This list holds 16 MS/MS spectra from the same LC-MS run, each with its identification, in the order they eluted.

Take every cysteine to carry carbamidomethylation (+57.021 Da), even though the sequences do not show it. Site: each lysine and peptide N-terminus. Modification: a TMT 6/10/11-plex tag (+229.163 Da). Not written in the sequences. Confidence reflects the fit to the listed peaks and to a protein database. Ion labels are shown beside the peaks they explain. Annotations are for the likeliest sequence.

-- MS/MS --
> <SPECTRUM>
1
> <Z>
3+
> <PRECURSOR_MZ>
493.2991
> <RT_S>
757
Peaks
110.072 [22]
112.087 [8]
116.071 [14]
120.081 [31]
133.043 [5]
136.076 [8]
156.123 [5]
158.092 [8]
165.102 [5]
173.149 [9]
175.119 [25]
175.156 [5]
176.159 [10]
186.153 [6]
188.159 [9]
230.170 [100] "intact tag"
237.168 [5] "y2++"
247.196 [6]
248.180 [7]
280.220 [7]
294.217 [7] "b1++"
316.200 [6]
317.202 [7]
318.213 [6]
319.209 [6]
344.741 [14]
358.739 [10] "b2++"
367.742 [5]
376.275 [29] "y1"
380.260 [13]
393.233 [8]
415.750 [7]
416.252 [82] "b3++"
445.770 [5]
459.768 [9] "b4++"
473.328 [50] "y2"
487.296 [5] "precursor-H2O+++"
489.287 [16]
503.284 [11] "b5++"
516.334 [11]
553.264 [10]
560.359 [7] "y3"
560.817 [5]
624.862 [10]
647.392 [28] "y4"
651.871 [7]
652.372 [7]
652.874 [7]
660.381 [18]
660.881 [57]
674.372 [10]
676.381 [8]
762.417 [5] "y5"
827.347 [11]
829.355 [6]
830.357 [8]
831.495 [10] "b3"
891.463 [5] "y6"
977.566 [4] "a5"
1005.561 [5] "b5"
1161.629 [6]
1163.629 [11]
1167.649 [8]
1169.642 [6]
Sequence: KEDSSPK
Confidence in the match: 99%
Modifications: only the fixed ones; Share of listed intensity explained: 43%

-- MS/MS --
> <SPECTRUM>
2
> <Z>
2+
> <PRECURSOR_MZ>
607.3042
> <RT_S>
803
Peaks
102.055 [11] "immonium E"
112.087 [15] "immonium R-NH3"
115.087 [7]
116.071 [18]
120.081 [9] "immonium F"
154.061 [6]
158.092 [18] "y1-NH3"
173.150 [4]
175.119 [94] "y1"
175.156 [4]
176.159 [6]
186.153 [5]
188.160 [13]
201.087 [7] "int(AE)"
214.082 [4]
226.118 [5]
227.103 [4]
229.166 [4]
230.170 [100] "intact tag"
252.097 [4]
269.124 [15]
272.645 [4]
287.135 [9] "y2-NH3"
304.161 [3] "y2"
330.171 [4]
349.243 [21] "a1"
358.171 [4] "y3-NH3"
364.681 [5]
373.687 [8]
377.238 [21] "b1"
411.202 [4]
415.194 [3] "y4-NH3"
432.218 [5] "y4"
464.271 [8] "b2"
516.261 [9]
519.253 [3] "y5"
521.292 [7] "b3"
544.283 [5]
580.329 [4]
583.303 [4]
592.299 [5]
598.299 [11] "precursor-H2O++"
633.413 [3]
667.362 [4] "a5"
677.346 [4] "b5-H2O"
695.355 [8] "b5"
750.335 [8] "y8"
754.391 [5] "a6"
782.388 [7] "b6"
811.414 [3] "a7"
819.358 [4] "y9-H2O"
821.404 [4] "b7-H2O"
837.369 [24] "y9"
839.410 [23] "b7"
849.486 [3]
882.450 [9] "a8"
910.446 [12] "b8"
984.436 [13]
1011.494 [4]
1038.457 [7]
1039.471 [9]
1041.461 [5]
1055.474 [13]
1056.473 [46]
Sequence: FSGSSSGAER
Confidence in the match: 99%
Modifications: only the fixed ones; Share of listed intensity explained: 65%

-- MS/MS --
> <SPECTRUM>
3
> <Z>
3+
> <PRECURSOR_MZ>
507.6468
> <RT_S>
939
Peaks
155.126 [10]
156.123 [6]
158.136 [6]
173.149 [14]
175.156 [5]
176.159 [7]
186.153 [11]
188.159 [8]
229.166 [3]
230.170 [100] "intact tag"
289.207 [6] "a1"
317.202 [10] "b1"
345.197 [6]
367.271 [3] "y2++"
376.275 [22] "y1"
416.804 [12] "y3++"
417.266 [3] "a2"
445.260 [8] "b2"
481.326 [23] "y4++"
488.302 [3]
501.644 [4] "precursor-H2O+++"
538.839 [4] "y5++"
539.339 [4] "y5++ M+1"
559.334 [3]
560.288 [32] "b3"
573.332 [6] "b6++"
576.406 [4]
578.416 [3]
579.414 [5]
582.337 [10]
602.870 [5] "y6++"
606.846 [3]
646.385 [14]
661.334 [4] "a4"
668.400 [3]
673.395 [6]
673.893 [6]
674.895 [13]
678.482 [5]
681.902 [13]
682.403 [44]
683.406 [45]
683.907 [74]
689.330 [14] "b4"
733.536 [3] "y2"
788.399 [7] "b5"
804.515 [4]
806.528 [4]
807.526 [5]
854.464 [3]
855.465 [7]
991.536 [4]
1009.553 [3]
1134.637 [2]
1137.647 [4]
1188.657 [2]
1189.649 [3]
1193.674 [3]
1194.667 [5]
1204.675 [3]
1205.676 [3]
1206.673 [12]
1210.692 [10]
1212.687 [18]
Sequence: SQDEVKK
Confidence in the match: 99%
Modifications: only the fixed ones; Share of listed intensity explained: 39%

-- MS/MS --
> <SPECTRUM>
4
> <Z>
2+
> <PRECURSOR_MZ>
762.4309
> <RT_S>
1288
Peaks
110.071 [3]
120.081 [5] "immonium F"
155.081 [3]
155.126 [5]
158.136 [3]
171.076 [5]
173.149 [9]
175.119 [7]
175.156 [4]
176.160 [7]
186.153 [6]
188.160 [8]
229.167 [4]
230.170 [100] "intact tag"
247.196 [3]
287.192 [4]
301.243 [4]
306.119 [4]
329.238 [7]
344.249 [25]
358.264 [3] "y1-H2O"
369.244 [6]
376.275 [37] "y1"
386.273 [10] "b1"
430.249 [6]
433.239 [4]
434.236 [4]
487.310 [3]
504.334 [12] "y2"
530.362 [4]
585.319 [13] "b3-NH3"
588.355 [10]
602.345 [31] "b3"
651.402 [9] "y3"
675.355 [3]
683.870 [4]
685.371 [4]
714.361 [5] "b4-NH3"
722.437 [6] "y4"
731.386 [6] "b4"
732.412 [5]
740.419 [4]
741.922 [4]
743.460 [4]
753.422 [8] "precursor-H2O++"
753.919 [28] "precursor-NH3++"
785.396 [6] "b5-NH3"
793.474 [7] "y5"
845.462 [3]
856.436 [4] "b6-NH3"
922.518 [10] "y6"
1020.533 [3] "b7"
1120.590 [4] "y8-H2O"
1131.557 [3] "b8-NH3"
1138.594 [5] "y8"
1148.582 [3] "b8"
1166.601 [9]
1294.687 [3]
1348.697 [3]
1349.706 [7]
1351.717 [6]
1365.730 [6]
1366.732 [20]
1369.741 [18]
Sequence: RTDEAAFQK
Confidence in the match: 99%
Modifications: only the fixed ones; Share of listed intensity explained: 56%

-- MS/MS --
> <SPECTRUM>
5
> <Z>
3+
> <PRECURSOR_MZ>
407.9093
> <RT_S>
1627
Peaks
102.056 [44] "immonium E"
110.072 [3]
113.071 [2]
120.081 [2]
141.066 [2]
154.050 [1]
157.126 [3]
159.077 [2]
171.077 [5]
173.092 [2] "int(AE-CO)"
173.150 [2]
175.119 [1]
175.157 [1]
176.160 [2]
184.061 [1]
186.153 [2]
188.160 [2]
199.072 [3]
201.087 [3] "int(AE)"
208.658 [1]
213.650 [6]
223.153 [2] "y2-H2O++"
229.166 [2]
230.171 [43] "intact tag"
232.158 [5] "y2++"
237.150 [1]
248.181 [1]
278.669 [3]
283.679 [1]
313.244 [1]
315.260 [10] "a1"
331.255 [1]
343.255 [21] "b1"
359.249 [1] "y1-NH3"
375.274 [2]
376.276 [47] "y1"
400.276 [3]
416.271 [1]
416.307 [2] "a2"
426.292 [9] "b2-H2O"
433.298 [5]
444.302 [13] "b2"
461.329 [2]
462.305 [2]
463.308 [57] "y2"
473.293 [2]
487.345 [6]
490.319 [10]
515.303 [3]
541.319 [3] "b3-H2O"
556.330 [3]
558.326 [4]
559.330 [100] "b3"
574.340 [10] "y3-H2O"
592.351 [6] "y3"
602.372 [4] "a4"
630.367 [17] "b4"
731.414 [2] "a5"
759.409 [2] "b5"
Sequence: LTDAESK
Confidence in the match: 98%
Modifications: only the fixed ones; Share of listed intensity explained: 81%

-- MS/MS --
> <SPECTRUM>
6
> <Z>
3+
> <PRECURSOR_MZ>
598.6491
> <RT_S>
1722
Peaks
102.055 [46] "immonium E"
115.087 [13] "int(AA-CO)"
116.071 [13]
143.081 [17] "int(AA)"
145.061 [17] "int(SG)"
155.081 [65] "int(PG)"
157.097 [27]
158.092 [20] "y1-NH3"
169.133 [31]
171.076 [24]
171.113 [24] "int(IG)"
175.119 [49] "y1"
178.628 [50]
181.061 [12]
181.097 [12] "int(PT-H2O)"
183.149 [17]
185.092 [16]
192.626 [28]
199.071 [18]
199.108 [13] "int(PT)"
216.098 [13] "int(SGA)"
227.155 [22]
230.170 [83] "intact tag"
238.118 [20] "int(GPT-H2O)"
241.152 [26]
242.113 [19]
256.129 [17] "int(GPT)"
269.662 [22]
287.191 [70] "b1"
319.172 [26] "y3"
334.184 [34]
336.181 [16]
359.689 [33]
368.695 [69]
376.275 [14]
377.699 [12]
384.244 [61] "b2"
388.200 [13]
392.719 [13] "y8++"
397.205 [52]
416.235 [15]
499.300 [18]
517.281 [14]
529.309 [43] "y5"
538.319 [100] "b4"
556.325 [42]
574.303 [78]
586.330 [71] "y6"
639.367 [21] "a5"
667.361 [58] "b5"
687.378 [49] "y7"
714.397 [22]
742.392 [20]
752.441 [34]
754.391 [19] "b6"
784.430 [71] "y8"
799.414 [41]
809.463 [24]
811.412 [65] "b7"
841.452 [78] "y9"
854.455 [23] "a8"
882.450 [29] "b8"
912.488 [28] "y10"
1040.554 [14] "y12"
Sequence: GPPGESGAAGPTGPIGSR
Confidence in the match: 99%
Modifications: only the fixed ones; Share of listed intensity explained: 59%

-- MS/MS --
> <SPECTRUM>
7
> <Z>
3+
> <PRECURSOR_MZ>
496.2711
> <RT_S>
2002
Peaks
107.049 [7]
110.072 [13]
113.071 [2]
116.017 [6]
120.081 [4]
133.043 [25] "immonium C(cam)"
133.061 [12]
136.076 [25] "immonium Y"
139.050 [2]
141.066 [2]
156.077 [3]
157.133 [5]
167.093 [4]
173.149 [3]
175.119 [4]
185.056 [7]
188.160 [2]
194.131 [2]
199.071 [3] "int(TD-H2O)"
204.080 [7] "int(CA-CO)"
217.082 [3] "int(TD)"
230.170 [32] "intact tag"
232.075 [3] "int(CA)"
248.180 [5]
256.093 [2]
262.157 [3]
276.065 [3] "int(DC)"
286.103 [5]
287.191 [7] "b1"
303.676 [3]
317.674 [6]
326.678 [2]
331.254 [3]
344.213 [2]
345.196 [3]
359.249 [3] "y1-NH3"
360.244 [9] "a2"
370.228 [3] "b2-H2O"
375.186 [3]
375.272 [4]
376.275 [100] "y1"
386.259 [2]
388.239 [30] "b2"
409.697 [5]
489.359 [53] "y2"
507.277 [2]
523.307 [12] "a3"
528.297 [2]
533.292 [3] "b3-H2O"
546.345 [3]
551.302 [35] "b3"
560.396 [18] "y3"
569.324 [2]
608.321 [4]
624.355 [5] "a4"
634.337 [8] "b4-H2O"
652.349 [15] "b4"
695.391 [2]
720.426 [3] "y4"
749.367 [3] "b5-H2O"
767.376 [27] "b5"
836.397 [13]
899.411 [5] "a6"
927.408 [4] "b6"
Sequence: GTYTDCAIK
Confidence in the match: 99%
Modifications: only the fixed ones; Share of listed intensity explained: 74%

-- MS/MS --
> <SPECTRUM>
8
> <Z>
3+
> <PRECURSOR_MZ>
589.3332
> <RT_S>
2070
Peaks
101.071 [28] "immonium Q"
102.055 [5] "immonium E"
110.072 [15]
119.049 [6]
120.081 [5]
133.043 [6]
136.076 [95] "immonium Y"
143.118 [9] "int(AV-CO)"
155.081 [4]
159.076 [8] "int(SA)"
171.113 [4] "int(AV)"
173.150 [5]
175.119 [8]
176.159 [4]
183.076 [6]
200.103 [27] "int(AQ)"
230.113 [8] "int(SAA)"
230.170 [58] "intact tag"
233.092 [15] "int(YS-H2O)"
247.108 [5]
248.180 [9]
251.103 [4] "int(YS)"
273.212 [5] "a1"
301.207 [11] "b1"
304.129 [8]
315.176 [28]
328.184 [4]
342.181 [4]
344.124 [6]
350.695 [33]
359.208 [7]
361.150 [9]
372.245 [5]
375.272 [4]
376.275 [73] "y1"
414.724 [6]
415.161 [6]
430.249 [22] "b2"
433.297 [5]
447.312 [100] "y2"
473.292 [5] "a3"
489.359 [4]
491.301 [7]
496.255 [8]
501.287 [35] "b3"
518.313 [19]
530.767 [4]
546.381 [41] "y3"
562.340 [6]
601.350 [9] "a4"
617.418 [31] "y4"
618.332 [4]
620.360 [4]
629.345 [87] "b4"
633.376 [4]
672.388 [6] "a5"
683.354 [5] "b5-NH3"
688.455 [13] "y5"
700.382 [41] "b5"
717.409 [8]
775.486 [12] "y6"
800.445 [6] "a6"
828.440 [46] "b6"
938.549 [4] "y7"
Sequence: AEAQAQYSAAVAK
Confidence in the match: 99%
Modifications: only the fixed ones; Share of listed intensity explained: 75%

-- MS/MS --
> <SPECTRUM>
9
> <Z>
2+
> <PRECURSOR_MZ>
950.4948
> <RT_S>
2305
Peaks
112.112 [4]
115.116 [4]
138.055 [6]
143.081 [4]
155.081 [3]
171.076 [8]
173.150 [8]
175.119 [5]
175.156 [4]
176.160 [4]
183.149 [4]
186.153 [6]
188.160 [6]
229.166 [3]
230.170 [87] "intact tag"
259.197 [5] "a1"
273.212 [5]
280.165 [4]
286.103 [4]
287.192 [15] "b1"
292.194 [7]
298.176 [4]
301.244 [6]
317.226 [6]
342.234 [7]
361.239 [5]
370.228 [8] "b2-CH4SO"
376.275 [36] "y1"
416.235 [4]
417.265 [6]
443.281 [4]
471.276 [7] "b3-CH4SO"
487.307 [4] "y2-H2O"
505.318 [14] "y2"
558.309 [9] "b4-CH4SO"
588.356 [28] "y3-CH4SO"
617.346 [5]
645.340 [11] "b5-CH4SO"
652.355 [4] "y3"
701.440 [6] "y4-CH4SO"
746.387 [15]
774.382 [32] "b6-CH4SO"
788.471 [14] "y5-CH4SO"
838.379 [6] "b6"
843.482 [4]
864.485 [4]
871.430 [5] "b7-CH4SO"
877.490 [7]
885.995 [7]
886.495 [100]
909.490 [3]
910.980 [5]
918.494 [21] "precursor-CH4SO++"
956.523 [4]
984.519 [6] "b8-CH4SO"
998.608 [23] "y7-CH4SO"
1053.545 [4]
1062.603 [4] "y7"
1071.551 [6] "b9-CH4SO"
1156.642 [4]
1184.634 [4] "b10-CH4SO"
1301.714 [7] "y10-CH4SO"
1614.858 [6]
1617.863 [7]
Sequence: GM(ox)TSSEPISIM(ox)EK
Confidence in the match: 90%
Modifications: oxidation on M2 and oxidation on M11; Share of listed intensity explained: 54%

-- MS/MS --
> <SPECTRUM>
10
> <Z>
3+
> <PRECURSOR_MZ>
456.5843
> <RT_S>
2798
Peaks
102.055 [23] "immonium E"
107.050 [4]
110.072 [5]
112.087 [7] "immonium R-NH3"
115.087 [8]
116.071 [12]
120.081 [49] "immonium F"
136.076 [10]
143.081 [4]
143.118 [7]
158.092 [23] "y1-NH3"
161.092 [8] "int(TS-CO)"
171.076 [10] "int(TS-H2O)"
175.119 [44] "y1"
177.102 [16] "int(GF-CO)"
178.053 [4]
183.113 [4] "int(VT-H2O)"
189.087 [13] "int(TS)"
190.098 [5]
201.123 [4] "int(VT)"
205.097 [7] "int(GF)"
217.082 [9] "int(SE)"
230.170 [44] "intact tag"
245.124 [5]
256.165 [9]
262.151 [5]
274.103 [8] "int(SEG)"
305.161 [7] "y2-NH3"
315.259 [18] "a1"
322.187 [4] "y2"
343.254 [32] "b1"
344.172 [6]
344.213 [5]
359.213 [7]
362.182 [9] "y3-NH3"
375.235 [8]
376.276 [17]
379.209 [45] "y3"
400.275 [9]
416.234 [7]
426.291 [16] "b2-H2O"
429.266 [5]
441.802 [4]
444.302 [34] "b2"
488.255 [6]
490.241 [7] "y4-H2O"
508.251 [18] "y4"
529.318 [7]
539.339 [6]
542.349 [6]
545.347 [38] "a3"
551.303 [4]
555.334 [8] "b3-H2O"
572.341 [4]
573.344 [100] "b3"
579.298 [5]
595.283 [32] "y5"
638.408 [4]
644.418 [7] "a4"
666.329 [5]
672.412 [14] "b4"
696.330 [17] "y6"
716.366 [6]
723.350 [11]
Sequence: ITEVTSEGFR
Confidence in the match: 99%
Modifications: only the fixed ones; Share of listed intensity explained: 76%

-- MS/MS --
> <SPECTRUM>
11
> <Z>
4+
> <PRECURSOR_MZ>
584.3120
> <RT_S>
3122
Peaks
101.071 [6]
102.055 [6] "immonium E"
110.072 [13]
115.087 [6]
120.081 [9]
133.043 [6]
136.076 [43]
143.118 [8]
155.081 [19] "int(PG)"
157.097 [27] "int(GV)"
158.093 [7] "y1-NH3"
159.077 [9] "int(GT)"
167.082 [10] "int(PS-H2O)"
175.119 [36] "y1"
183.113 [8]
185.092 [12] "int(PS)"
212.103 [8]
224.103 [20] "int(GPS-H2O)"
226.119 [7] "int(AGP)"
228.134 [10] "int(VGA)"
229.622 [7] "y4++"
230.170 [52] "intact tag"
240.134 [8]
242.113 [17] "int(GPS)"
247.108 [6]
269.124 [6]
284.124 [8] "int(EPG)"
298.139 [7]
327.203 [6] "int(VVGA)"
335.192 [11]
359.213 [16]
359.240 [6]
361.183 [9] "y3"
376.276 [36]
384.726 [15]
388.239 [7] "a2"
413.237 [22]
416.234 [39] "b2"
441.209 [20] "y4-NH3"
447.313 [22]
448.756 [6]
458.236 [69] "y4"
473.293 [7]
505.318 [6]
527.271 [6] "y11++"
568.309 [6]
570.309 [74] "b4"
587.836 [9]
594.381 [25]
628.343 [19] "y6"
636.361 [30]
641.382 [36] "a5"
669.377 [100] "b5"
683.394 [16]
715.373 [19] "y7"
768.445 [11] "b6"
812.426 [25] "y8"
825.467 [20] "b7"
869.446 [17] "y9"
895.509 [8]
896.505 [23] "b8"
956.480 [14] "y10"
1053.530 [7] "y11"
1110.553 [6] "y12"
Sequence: GEPGVVGAVGTAGPSGPSGLPGER
Confidence in the match: 99%
Modifications: only the fixed ones; Share of listed intensity explained: 67%

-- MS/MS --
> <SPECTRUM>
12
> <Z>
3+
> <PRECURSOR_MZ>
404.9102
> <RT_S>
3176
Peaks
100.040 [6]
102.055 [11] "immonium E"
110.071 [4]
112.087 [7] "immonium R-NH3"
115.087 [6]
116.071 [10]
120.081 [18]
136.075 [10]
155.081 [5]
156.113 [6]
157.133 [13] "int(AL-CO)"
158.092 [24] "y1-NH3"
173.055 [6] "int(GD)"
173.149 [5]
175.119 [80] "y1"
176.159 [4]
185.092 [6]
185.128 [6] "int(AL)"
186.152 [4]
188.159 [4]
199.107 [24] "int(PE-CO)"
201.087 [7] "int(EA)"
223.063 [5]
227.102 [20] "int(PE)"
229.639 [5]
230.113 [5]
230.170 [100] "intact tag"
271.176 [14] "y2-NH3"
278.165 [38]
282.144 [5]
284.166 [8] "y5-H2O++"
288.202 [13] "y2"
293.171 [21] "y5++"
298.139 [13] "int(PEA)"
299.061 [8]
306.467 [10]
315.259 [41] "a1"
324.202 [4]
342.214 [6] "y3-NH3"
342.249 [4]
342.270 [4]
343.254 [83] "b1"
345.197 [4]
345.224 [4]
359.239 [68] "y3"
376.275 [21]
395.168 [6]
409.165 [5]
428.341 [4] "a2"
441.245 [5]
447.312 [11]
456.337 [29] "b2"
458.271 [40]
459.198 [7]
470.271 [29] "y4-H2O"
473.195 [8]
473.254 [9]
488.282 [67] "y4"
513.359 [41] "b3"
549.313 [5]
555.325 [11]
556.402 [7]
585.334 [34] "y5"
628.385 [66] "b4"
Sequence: ILGDPEALR
Confidence in the match: 99%
Modifications: only the fixed ones; Share of listed intensity explained: 72%

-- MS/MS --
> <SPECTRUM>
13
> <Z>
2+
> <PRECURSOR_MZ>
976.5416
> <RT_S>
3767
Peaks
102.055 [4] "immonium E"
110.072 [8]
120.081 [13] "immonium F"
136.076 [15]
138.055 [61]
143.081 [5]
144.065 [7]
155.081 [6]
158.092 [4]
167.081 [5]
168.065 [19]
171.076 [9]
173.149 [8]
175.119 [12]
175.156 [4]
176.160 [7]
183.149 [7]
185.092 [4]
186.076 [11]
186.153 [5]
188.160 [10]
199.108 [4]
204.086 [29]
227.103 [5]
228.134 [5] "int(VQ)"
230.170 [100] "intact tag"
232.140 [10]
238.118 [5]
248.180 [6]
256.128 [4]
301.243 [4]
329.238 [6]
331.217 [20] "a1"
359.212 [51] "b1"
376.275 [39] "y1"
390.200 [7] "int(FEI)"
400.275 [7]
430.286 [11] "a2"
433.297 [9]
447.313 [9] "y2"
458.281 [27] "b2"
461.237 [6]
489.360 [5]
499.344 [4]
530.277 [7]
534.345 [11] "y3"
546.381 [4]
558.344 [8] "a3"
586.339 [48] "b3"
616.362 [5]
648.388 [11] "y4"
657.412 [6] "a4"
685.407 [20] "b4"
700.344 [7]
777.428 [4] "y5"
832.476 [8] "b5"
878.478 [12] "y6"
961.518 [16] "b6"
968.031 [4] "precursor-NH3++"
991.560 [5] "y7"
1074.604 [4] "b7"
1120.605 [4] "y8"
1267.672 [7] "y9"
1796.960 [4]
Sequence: EVQVFEITENSAK
Confidence in the match: 99%
Modifications: only the fixed ones; Share of listed intensity explained: 57%

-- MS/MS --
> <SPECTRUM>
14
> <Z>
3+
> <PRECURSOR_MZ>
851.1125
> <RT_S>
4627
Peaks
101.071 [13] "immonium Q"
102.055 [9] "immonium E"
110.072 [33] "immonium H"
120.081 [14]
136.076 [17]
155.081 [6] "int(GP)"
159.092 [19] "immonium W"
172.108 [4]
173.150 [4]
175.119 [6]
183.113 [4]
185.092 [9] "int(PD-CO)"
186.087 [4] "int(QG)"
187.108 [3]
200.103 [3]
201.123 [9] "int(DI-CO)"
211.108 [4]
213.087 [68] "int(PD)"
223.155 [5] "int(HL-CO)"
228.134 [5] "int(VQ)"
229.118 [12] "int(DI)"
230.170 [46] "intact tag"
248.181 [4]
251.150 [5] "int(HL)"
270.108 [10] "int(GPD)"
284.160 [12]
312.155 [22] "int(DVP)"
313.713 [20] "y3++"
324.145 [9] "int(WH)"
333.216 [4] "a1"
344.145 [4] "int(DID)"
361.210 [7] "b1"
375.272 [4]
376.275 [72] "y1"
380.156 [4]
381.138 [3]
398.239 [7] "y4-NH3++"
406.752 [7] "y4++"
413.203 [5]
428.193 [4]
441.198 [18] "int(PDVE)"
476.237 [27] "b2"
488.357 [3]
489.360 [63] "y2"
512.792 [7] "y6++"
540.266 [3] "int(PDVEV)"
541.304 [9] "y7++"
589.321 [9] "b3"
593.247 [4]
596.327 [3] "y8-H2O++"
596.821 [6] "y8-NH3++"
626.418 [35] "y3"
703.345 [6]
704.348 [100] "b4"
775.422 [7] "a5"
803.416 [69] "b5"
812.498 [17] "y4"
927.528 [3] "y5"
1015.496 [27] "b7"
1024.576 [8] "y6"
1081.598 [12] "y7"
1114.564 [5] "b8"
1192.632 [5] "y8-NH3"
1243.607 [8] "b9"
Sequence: MDIDVPDVEVQGPDWHLK
Confidence in the match: 99%
Modifications: only the fixed ones; Share of listed intensity explained: 89%

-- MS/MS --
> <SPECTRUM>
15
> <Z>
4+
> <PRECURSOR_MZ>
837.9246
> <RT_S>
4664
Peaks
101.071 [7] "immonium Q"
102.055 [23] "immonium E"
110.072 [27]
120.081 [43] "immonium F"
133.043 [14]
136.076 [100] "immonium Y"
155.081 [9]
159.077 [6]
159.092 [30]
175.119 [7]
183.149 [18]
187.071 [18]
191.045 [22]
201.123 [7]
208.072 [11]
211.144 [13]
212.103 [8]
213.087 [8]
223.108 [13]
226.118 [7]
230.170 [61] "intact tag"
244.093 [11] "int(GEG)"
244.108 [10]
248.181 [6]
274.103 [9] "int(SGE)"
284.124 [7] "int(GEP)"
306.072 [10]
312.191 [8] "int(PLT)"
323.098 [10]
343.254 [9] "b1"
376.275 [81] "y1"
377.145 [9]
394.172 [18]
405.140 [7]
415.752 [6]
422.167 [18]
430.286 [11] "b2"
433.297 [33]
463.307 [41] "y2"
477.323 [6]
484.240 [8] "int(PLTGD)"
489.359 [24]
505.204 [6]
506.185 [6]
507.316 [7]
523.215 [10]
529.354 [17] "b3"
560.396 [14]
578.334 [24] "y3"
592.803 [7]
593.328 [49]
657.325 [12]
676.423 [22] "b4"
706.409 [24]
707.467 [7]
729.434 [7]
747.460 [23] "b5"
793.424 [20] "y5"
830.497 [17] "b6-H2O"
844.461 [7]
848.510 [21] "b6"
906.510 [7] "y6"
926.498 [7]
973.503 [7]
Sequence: ISVFATYSSGEGEPLTGDATTELSQDSK
Confidence in the match: 90%
Modifications: only the fixed ones; Share of listed intensity explained: 51%

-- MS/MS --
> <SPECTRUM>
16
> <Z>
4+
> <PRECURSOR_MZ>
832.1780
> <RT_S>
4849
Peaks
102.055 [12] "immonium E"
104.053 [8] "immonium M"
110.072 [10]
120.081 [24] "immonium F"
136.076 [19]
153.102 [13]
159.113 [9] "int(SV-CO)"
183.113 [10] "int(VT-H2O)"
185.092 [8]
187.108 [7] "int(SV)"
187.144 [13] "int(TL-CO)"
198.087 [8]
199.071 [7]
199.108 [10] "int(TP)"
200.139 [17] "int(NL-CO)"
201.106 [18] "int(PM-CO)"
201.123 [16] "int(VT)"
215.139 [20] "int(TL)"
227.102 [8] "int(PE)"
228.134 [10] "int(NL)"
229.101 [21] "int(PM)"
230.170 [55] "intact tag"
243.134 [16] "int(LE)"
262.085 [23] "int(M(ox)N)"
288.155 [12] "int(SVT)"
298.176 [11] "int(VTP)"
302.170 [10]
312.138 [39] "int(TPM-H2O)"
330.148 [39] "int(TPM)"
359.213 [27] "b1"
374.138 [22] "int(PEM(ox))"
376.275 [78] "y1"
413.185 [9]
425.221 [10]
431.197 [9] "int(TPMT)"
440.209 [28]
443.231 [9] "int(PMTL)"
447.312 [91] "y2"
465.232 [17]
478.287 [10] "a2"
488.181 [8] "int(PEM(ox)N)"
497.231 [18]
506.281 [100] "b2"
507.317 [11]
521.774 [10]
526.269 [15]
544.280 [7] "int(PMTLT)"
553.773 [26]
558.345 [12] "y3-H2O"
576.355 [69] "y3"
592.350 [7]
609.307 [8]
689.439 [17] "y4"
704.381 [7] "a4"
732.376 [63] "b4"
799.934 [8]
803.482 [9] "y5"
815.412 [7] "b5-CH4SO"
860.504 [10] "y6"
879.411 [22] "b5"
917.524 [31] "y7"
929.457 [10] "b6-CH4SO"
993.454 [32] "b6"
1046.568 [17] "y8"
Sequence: EFPEM(ox)NLESVTPMTLTTLEGGNLEAK
Confidence in the match: 99%
Modifications: oxidation on M5; Share of listed intensity explained: 81%

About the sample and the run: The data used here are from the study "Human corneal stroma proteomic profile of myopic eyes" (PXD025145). The analysed material came from Homo sapiens. Cross-sectional case-control study comparing the corneal stroma proteome of eyes with low versus high myopia, using lenticules removed during small incision lenticule extraction surgery. Nine eyes per group were pooled into three mixtures per group, labelled with TMT and analysed together in one multiplex split into fractions; key proteins were validated by PRM. Lenticule stroma pooled, SDT lysis, FASP trypsin digestion, TMT labelling (6 channels), high-pH reversed-phase fractionation; nano-LC C18, Q Exactive positive mode, data-dependent top-10 HCD. The protease used was trypsin. Instrument: Q Exactive (fragmentation by HCD).